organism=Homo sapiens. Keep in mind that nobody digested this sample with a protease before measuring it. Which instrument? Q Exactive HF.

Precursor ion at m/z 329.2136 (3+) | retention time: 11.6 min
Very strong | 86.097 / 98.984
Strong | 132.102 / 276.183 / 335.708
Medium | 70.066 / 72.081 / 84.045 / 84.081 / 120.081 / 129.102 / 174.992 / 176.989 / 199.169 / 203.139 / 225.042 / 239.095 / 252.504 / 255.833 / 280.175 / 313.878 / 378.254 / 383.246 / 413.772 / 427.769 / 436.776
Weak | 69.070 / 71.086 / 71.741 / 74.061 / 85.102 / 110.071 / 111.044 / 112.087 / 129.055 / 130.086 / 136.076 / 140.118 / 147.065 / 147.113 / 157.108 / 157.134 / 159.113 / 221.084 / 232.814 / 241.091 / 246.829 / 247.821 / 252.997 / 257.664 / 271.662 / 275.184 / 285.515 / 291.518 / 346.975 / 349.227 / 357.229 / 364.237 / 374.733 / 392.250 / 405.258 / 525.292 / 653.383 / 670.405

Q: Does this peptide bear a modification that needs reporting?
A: Nope.

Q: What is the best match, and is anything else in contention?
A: RRSAAKIAL
Confidence: 98%

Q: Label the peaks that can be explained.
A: 84.081 (immonium K-NH3), 86.097 (immonium L/I), 112.087 (immonium R-NH3), 132.102 (y(1)), 157.108 (b(2) 2+), 203.139 (y(2)), 271.662 (b(5) 2+), 335.708 (b(6) 2+), 383.246 (b(7)-H2O 2+), 392.250 (b(7) 2+), 427.769 (b(8) 2+), 525.292 (b(5)-NH3), 653.383 (b(6)-NH3), 670.405 (b(6))

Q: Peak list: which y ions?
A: y1 and y2.

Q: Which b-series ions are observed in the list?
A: b2, b5, b6, b7 and b8.

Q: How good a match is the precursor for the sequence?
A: The deviation from the calculated m/z of 329.2137 is -0.3 ppm.

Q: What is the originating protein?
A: LIX1-like protein (LIX1L, Q8IVB5), residues 161 to 169.